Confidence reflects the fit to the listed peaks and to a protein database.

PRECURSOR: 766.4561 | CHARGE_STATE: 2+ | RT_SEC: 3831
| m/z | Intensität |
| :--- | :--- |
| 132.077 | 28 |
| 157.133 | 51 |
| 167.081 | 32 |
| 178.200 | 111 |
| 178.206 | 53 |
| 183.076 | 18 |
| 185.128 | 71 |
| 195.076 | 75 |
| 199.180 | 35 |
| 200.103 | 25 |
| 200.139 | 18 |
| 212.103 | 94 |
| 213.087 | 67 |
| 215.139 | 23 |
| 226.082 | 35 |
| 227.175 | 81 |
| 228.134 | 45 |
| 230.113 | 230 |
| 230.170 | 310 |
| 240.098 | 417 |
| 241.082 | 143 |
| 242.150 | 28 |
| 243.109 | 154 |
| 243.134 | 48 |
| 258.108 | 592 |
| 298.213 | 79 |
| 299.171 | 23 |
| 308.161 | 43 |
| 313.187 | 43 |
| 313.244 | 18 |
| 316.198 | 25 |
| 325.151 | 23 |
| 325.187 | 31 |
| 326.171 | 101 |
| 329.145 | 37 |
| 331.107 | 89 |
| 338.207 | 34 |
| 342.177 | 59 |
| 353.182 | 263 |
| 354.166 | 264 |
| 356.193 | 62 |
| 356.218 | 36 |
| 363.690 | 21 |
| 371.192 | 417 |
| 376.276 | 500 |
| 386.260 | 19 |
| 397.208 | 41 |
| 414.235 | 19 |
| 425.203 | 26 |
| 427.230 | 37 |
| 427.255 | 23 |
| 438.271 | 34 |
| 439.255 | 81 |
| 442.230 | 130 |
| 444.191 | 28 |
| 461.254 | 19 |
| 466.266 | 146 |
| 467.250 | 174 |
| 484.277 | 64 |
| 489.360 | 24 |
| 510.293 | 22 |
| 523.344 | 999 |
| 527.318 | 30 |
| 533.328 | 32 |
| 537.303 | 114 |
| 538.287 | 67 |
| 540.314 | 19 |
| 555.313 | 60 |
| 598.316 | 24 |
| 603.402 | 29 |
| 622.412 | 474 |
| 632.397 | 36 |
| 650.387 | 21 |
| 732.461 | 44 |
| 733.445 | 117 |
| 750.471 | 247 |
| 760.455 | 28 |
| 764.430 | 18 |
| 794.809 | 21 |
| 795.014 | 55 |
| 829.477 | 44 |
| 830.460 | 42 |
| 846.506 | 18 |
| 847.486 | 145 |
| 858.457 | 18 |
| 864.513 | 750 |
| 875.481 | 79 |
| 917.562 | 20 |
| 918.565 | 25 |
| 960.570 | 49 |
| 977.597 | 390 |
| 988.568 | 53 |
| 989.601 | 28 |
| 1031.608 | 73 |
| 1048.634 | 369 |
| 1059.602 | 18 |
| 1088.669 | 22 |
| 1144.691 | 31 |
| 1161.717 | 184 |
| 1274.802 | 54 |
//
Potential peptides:
1) QEILAINQVFK[+229.1629] (prob. 99%)
PTMs: a TMT 6/10/11-plex tag on K11
Molecular formula: C68[13C]4H119N16[15N]O19
Matched intensity: 81%
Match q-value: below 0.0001
Source protein: Pyrethroid hydrolase Ces2a (Ces2a, Q8QZR3)
Residues: 297-307
Taxon: Mus musculus
Peak identities: 523.344 y2; 864.513 y5; 258.108 b2; 376.276 y1; 622.412 y3; 240.098 b2-H2O; 371.192 b3; 977.597 y6; 1048.634 y7; 230.170 intact tag; 354.166 b3-NH3; 353.182 b3-H2O; 750.471 y4; 230.113 a2; 1161.717 y8; 467.250 b4-NH3; 243.109 int NQ; 466.266 b4-H2O; 847.486 y5-NH3; 241.082 b2-NH3; 733.445 y4-NH3; 537.303 b5-H2O; 227.175 int IL; 298.213 int ILA; 1031.608 y7-NH3; 185.128 int LA; 538.287 b5-NH3; 484.277 b4; 356.193 int INQ; 555.313 b5; 342.177 int NQV; 1274.802 y9; 157.133 int LA-CO; 960.570 y6-NH3; 243.134 int EI; 228.134 int IN; 732.461 y4-H2O; 427.230 int AINQ; 356.218 int EIL; 199.180 int IL-CO; 338.207 int EIL-H2O; 1144.691 y8-NH3; 527.318 a5; 299.171 int AIN; 427.255 int EILA; 215.139 int EI-CO; 650.387 b6-H2O; 200.139 int IN-CO; 764.430 b7-H2O

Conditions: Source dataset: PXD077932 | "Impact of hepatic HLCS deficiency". In terms of species, the sample is from Mus musculus. Recorded for this sample: run type: fraction series; material: liver; genotype: Hlcs floxed; time: 24 h fasted; tmt mix: eGFP-injected control and iCre-injected Hlcs liver knockout; fraction: 3. Protein digestion was performed with trypsin. MS/MS on Orbitrap Fusion Lumos, fragmentation by HCD.